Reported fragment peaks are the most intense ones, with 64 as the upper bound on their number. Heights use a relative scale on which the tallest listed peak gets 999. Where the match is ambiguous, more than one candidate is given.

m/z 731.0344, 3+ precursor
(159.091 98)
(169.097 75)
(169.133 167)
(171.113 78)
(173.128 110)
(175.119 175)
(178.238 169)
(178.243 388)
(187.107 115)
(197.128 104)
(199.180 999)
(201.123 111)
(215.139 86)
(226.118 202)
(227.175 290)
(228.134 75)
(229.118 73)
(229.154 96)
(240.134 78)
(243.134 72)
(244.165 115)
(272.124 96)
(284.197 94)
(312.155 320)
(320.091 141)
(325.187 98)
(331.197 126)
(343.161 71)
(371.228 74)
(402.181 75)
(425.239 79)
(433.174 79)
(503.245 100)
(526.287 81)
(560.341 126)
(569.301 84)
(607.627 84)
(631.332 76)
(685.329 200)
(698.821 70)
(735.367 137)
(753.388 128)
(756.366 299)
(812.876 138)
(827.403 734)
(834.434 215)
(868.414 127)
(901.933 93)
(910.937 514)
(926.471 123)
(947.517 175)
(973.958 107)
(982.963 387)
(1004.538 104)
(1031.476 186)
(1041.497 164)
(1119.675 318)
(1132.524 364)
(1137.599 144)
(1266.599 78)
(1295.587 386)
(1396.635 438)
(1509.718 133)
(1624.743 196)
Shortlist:
#1 LIGSPVDLTYTYDHLGDSPK (secure)
PTMs: none | Calculated monoisotopic mass: 2190.0845 Da | Precursor mass error: -1.4 ppm | Share of listed intensity explained: 54% | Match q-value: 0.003 | Protein: NADH-ubiquinone oxidoreductase 75 kDa subunit, mitochondrial (NDUFS1, P28331) | Taxon: Homo sapiens | Precursor neutral mass: 2190.081 Da | Specificity: one end was not made by the enzyme | Residues the ladder does not order: P5-V6, H14-L15, G16-D17, P19-K20
Ions assigned:
199.18,a2
910.94,y16^2
1396.64,y12
982.96,y18^2
1295.59,y11
1132.52,y10
312.16,PVD internal
227.18,b2
1624.74,y14
1031.48,y9
169.13,PV-28 internal
812.88,y14^2
1509.72,y13
753.39,y7
868.41,y8
331.20,y3
244.17,y2
201.12,DL-28 internal
973.96,y18-18^2
197.13,PV internal
503.25,y5
284.20,b3
901.93,y16-18^2
215.14,LT internal
526.29,PVDLT internal
425.24,PVDL internal
171.11,IG internal
371.23,b4
229.12,DL internal
698.82,y12^2

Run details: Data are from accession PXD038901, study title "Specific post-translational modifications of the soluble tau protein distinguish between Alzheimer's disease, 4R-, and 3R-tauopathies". Taxon: Homo sapiens. Sample details: material: post mortem brain cortex. Cleaved with trypsin. The instrument was Orbitrap Fusion Lumos, and the fragmentation method was HCD.